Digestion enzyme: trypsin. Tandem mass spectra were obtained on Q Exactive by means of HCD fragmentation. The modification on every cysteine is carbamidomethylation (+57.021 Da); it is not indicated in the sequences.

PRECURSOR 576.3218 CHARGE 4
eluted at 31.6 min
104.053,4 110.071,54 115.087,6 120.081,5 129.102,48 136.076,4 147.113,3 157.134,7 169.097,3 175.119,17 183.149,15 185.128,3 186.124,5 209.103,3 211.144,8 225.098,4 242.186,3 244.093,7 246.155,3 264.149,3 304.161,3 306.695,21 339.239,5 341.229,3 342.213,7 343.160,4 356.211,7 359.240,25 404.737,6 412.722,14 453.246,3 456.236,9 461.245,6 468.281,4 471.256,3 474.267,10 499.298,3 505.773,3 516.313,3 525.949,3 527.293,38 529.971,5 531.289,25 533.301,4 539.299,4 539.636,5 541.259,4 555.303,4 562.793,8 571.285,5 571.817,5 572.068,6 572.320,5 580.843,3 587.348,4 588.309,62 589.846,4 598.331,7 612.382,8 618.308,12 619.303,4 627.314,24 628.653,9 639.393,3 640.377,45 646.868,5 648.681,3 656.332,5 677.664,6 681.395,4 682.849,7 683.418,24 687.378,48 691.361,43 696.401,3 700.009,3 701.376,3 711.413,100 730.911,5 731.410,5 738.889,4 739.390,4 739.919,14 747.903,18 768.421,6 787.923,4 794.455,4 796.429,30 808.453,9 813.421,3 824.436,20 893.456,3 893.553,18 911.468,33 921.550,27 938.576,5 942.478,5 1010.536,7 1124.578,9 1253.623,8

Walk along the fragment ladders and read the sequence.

The neutral mass is 2301.258 Da for the 4+ precursor at m/z 576.3218.

Stepping through the y ions from the C-terminus, beginning from water plus a proton (19.018):
y1 175.119: +156.101 = R
y2 246.155: +71.036 = A
y3 359.240: +113.085 = L/I
y4 474.267: +115.027 = D
y5 588.309: +114.042 = N
y6 687.378: +99.069 = V
y7 824.436: +137.058 = H
y8 911.468: +87.032 = S
y9 1010.536: +99.068 = V
y10 1124.578: +114.042 = N
y11 1253.623: +129.045 = E
Mass difference, last y ion to MH+: 1048.64 = a stretch of undetermined residues

Start at 1.007 (a proton) and follow the b series from the N-terminus:
b2 185.128: +184.121 = a mass that would fit A + L/I
b3 341.229: +156.101 = R
b 527.293: +186.064 = a mass that would fit W, or A + D, or E + G
b 640.377: +113.084 = L/I
b 711.413: +71.036 = A
b 921.550: +210.137 = a mass that would fit L/I + P

b 921.550 plus y 1253.623 differs from the neutral mass plus two protons by 128.10 = K

Sequence with mass gaps: (184.121 Da)R(186.064 Da)LA(210.137 Da)KENVSHVNDLAR. I and L are not distinguished.

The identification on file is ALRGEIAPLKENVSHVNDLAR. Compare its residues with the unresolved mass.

184.121 = AL (calculated 184.121)
186.064 = GE (calculated 186.064)
210.137 = PL (calculated 210.137)
Whole peptide: calculated 2301.255 Da, measured 2301.258.

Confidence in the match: high
Assignments:
ion	m/z
immonium H	110.071
a2	157.134
internal-AP	169.097
y1	175.119
internal-PL-CO	183.149
b2	185.128
internal-PL	211.144
internal-SH	225.098
internal-LK	242.186
internal-EN	244.093
y2	246.155
b5 2+	264.149
internal-PLK	339.239
b3	341.229
y3-NH3	342.213
internal-ENV	343.160
b7 2+	356.211
y3	359.240
b8 2+	404.737
y7 2+	412.722
y8 2+	456.236
y12 3+	461.245
internal-PLKE	468.281
internal-KENV	471.256
y4	474.267
a5	499.298
y9 2+	505.773
b5	527.293
y14 3+	531.289
b15 3+	539.299
b15 3+ 13C	539.636
y10 2+	562.793
y5-NH3	571.285
prec-H2O 4+	571.817
prec-NH3 4+	572.068
b16 3+	572.320
b11-H2O 2+	580.843
y5	588.309
b11 2+	589.846
a6	612.382
y11-H2O 2+	618.308
y11 2+	627.314
b6	640.377
b12 2+	646.868
b18 3+	648.681
internal-PLKENV	681.395
y12-NH3 2+	682.849
a7	683.418
y6	687.378
y12 2+	691.361
b13 2+	696.401
b7	711.413
b14-H2O 2+	730.911
b14-NH3 2+	731.410
y13-NH3 2+	739.390
b14 2+	739.919
y13 2+	747.903
y14-NH3 2+	787.923
y14 2+	796.429
y7	824.436
y8-H2O	893.456
a9	893.553
y8	911.468
b9	921.550
y9	1010.536
y10	1124.578
y11	1253.623